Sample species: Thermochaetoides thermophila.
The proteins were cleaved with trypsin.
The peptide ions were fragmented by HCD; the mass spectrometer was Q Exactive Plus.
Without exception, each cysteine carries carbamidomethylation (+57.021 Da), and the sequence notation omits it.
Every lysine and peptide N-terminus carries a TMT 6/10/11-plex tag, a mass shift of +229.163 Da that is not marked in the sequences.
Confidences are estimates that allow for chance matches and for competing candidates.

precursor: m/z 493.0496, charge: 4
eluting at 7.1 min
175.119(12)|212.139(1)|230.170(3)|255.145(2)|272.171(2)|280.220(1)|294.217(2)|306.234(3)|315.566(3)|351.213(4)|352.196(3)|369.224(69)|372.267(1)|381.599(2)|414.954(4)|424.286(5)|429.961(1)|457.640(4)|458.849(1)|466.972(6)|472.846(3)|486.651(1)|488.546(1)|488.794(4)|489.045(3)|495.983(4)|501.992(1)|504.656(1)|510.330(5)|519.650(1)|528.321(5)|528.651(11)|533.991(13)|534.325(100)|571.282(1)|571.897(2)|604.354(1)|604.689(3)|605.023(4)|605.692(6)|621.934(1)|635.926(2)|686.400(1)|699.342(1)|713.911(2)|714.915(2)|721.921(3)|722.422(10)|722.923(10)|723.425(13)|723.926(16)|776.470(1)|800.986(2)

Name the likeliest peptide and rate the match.
KKPTQQSDPPR
Probability correct: 99%

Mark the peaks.
175.119,y1
230.170,tag ion
255.145,y2-NH3
272.171,y2
294.217,b1^2
315.566,b2^3
351.213,y3-H2O
352.196,y3-NH3
369.224,y3
381.599,b4^3
424.286,b5^3
466.972,b6^3
472.846,b2^2
488.546,precursor-H2O^4
488.794,precursor-NH3^4
489.045,precursor-NH3^4 isotope
495.983,b7^3
534.325,b8^3
571.282,y5
571.897,b4^2
635.926,b5^2
699.342,y6
800.986,b8^2